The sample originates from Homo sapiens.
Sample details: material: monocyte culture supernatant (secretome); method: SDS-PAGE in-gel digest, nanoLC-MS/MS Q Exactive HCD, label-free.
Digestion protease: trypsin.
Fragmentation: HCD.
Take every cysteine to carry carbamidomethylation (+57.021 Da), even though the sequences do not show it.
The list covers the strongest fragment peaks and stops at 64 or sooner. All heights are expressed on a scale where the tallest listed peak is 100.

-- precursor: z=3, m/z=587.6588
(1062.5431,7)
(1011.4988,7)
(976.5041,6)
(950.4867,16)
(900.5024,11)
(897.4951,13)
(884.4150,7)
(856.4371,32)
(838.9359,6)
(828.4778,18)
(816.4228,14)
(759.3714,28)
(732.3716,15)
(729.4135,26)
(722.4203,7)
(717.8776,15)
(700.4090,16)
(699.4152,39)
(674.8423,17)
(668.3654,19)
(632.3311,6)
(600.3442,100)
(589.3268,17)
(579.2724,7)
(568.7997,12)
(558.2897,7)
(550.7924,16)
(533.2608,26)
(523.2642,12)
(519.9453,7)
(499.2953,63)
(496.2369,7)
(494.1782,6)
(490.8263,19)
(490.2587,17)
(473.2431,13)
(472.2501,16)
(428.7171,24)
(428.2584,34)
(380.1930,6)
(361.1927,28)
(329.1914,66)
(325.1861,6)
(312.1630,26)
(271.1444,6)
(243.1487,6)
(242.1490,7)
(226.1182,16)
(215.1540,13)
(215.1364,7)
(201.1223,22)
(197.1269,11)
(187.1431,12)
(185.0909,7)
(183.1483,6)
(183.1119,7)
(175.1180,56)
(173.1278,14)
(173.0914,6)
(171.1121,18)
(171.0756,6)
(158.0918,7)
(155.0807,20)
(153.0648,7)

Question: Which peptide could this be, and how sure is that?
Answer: KTLSGLEVSM(+15.99)VTAVPGR
Probability correct: 0.99

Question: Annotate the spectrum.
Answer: [(155.0807, "internal PG"), (158.0918, "y_1-NH3"), (171.1121, "internal GL"), (173.0914, "internal TA"), (173.1278, "internal LS-CO"), (175.1180, "y_1"), (183.1119, "internal LS-H2O"), (187.1431, "internal TL-CO"), (197.1269, "internal VP"), (201.1223, "internal LS"), (215.1364, "internal TL"), (312.1630, "y_3-NH3"), (325.1861, "internal AVPG"), (329.1914, "y_3"), (428.2584, "y_4"), (499.2953, "y_5"), (523.2642, "b_10-NH3 2+"), (600.3442, "y_6"), (699.4152, "y_7"), (729.4135, "b_7"), (828.4778, "b_8"), (897.4951, "b_9-H2O"), (1062.5431, "b_10")]

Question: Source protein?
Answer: Glutathione reductase, mitochondrial (GSR, P00390), residues 300 to 316.

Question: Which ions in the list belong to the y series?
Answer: y1, y3, y4, y5, y6 and y7.

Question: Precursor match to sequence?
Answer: Since the calculated m/z is 587.6573, the error works out to +2.5 ppm.

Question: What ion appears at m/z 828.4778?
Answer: m/z 828.4778: b_8, the first 8 residues (KTLSGLEV), charge 1+.